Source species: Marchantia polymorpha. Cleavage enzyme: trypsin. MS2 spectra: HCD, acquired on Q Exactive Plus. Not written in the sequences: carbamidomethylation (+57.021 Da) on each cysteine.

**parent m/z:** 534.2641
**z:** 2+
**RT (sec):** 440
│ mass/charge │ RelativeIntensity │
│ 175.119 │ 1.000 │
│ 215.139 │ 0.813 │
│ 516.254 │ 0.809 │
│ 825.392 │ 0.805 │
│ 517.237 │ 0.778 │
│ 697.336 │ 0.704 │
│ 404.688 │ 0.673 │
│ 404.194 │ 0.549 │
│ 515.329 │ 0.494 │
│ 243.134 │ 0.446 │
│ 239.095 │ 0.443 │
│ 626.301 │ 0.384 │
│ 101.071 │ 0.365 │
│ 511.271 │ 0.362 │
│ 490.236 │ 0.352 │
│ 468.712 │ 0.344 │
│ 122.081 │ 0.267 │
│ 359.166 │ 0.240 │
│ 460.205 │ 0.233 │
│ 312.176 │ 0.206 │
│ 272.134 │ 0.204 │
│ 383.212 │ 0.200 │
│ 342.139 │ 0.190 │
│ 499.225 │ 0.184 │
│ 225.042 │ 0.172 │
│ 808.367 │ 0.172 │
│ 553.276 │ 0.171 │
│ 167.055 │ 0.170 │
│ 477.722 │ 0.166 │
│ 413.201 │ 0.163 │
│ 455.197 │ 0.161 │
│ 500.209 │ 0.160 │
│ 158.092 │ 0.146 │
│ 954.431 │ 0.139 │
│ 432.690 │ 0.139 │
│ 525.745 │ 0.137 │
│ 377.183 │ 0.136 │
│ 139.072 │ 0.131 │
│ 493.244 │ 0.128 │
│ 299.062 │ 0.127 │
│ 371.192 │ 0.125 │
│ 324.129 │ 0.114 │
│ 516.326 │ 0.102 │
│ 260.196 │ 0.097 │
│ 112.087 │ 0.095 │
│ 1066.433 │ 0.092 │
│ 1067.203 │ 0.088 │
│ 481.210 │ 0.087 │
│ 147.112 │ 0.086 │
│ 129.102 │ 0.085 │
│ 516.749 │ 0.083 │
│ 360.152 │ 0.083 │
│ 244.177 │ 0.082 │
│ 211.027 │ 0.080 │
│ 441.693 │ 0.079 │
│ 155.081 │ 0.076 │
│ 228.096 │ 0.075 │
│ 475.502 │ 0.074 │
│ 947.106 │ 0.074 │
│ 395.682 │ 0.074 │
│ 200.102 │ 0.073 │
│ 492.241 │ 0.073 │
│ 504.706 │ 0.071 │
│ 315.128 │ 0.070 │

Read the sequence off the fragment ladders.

For the precursor at m/z 534.2641 in charge state 2+, the neutral mass is 1066.514 Da.

y ladder from the C-terminus, baseline water + proton = 19.018:
y1 175.119: +156.101 = R
y2 312.176: +137.057 = H
y3 383.212: +71.036 = A
y4 511.271: +128.059 = Q
y5 626.301: +115.030 = D
y6 697.336: +71.035 = A
y7 825.392: +128.056 = Q
y8 954.431: +129.039 = E
From the last y ion to the intact peptide (MH+): 113.09 = L/I

The b series is read from the N-terminus and starts from a proton (1.007):
b2 243.134: +242.127 = possibly E + L/I, or K + N
b3 371.192: +128.058 = Q

The sequence assigned to this spectrum is LEQADQAHR, and its computed mass is 1066.516 Da. The ladders do not distinguish L from I.

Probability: 0.99
Fragment annotation: 101.07 [imm. Q] | 112.09 [imm. R-NH3] | 158.09 [y1-NH3] | 175.12 [y1] | 200.10 [int QA] | 215.14 [a2] | 243.13 [b2] | 312.18 [y2] | 315.13 [int QAD] | 371.19 [b3] | 383.21 [y3] | 404.19 [y7-H2O^2] | 404.69 [y7-NH3^2] | 413.20 [y7^2] | 468.71 [y8-H2O^2] | 477.72 [y8^2] | 511.27 [y4] | 525.75 [p-NH3^2] | 626.30 [y5] | 697.34 [y6] | 808.37 [y7-NH3] | 825.39 [y7] | 954.43 [y8]